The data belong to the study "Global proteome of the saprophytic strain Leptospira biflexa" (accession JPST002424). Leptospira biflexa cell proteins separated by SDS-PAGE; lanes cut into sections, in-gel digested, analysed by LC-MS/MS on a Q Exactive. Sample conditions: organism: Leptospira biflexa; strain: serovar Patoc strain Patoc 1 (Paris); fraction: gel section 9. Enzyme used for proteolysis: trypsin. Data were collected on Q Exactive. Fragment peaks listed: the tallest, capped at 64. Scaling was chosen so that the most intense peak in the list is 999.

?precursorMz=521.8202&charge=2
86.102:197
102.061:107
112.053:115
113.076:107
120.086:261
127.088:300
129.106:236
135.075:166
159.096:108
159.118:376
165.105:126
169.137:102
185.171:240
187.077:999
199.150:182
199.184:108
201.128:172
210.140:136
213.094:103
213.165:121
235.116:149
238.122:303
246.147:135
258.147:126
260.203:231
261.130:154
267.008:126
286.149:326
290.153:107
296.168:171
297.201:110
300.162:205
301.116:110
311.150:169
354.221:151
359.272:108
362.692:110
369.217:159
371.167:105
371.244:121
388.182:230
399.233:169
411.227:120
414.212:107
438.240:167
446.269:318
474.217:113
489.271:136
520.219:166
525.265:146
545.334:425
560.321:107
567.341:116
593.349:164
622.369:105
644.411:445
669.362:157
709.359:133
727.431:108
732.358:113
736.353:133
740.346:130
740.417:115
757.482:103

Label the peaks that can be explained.
260.203 [y2], 446.269 [y4], 545.334 [y5], 644.411 [y6], 757.482 [y7], 187.077 [b2], 286.149 [b3], 399.233 [b4], 129.106 [y1-H2O], 371.244 [y3-H2O], 258.147 [a3], 300.162 [internal-GEL]

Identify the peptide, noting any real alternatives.
ADVLVVGELK [near certain]

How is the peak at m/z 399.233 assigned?
m/z 399.233, ion b4, the first 4 residues (ADVL), charge 1+.

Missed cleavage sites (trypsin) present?
There are none.